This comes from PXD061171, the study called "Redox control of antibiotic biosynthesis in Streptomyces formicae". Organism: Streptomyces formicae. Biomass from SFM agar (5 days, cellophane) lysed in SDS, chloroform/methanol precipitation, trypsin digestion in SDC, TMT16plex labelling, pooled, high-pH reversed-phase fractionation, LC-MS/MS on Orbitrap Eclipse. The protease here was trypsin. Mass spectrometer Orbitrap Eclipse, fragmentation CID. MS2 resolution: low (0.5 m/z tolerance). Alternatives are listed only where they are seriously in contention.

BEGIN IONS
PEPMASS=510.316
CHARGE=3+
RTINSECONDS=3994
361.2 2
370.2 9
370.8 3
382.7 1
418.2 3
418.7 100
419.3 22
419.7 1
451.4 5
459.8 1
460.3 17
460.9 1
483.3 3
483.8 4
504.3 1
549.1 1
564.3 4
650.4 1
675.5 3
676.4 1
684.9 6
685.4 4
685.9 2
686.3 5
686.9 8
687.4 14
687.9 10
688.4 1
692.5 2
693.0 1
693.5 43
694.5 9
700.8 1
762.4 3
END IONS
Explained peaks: 451.4 = y1 | 564.3 = y2 | 693.5 = y3 | 418.7 = b4 2+ | 483.3 = b5 2+ | 675.5 = y3-H2O | 676.4 = y3-H2O isotope | 694.5 = y3 isotope
Best match: (tmtpro)-RIFN(deam)ELK(tmtpro) (almost certain)
PTMs: a TMTpro tag on the N-terminus, deamidation on N4 and a TMTpro tag on K7 | Share of listed intensity explained: 57% | Bonds covered: 3 of 6 | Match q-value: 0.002 | Protein's organism: Streptomyces formicae | Measured neutral mass: 1527.926 Da | Order not shown by the fragments: R1-N4